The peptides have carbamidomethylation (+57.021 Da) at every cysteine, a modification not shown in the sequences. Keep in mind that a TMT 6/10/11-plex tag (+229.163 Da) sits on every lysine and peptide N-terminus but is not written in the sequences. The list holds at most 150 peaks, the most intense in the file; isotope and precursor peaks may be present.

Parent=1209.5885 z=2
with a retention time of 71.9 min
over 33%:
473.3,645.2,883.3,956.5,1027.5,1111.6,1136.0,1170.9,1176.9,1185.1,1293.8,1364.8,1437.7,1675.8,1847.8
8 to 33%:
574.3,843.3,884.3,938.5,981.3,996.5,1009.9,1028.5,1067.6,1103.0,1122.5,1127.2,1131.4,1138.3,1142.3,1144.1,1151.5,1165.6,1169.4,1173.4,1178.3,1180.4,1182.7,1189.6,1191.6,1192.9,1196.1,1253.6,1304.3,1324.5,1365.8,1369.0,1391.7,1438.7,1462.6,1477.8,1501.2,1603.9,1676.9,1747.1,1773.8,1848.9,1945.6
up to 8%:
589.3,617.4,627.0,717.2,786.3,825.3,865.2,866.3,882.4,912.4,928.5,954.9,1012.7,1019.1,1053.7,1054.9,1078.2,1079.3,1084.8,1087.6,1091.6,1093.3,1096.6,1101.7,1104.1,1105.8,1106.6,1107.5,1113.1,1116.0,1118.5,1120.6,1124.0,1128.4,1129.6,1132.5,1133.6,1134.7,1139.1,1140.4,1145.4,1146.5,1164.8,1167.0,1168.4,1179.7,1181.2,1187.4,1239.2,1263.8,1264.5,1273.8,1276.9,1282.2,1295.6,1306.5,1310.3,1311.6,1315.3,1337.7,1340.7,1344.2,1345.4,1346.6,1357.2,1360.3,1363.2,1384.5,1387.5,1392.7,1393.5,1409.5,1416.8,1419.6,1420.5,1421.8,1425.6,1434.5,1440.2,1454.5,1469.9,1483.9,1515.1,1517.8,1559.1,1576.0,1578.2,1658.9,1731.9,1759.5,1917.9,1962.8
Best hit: GADTAPTLAPEALPS(ph)QGEVER
Match confidence: 99%
PTMs: phosphorylation on S15 | Theoretical neutral mass: 2417.1678 Da | Precursor mass error: -2.2 ppm | Matched intensity: 40% | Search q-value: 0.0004
Peak assignments:
ion	m/z
y5	589.3
y7	884.3
y8	981.3
y10	1165.6
y12	1391.7
y13	1462.6
y16	1773.8
b3	473.3
b4	574.3
b5	645.2
b7	843.3
b8	956.5
b9	1027.5
b11	1253.6
b12	1324.5
b13	1437.7
y7-H3PO4	786.3
y8-H3PO4	883.3
y9-H3PO4	996.5
y10-H3PO4	1067.6
y14-H3PO4	1477.8
y16-H3PO4	1675.8
y18-H3PO4	1847.8
b7-H2O	825.3
b8-H2O	938.5
b16-H3PO4	1731.9
b18-H3PO4	1917.9
a5	617.4
a8	928.5
a10	1096.6
b9 M+1	1028.5
y12 M+1	1392.7
b13 M+1	1438.7
y16-H3PO4 M+1	1676.9
y18-H3PO4 M+1	1848.9

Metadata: The material is from Homo sapiens. Recorded for this sample: strain: HEK293T; material: cells; extract: phosphopeptide enrichment (Fe-NTA); fraction: 3. The enzyme used for digestion was trypsin. Spectra were acquired by CID fragmentation; the instrument was Orbitrap Fusion Lumos. The fragment scans are low resolution (about ±0.5 m/z).